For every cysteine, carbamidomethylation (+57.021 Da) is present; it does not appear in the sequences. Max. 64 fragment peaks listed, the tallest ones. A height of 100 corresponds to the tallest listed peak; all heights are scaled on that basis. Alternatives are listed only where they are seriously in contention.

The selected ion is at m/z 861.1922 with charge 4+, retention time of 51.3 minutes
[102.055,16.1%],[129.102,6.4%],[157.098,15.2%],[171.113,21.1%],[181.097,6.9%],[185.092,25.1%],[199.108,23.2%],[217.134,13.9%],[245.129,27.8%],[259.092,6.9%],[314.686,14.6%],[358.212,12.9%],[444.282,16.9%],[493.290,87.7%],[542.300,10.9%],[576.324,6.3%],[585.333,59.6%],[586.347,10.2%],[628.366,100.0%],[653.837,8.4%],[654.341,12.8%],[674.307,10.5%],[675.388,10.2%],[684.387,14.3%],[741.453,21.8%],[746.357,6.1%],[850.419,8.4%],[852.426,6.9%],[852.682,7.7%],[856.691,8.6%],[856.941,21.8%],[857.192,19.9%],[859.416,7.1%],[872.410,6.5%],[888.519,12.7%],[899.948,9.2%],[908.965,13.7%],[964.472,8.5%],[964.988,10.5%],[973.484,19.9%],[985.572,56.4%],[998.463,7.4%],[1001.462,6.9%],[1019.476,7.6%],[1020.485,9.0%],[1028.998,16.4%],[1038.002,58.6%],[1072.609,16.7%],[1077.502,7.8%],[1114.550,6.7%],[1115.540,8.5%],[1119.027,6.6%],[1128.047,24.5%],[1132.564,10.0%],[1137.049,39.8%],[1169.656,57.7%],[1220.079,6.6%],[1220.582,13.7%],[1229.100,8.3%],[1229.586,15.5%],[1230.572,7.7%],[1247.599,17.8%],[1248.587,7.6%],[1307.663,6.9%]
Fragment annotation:
* 444.282 = y4
* 628.366 = y6
* 314.686 = y6²⁺
* 741.453 = y7
* 888.519 = y8
* 985.572 = y9
* 493.290 = y9²⁺
* 1072.609 = y10
* 1169.656 = y11
* 585.333 = y11²⁺
* 684.387 = y13²⁺
* 674.307 = b6
* 872.410 = b8
* 1019.476 = b9
* 1132.564 = b10
* 1247.599 = b11
* 859.416 = b16²⁺
* 908.965 = b17²⁺
* 973.484 = b18²⁺
* 1038.002 = b19²⁺
* 1137.049 = b21²⁺
* 1229.100 = b23²⁺
* 129.102 = y1-H2O
* 576.324 = y11-H2O²⁺
* 1001.462 = b9-H2O
* 1114.550 = b10-H2O
* 1115.540 = b10-NH3
* 1229.586 = b11-H2O
* 1230.572 = b11-NH3
* 850.419 = b16-H2O²⁺
* 899.948 = b17-H2O²⁺
* 964.472 = b18-H2O²⁺
* 1028.998 = b19-H2O²⁺
* 1128.047 = b21-H2O²⁺
* 1220.079 = b23-H2O²⁺
* 1220.582 = b23-NH3²⁺
* 102.055 = a1
* 856.691 = parent-H2O⁴⁺
* 856.941 = parent-NH3⁴⁺
* 157.098 = int(PS-CO)
* 171.113 = int(GL)
* 181.097 = int(PT-H2O)
* 185.092 = int(PS)
* 199.108 = int(PT)
* 217.134 = int(PF-CO)
* 245.129 = int(PF)
* 259.092 = int(EE)
* 358.212 = int(PFL)
* 542.300 = int(PSPFL)
* 857.192 = parent-NH3⁴⁺ iso1
* 1020.485 = b9 iso1
Possible sequences:
#1 ESSVDRPTFLDKDGGLVEEPTPSPFLPSPSLK - 0.99
Modified residues: none
Formula: C154H241N37O52
Theoretical neutral mass: 3440.7351 Da
Error: +1.3 ppm
Bond coverage: 16 of 31
Organism: Homo sapiens
Residues the ladder does not order: E1-R6, P7-T8, K12-L16, P20-T21, P27-S28, P29-K32

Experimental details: The sample was prepared from Homo sapiens. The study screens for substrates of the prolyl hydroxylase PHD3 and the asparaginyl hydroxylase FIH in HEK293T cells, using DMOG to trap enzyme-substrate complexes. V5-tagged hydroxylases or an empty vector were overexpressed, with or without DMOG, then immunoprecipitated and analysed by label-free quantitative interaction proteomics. Sample details: strain: HEK293T; medium: DMEM with 10% fetal calf serum and 2 mM glutamine; method: Q Exactive, HCD, label-free. Digestion of the proteins employed trypsin. MS2 fragmentation method: HCD.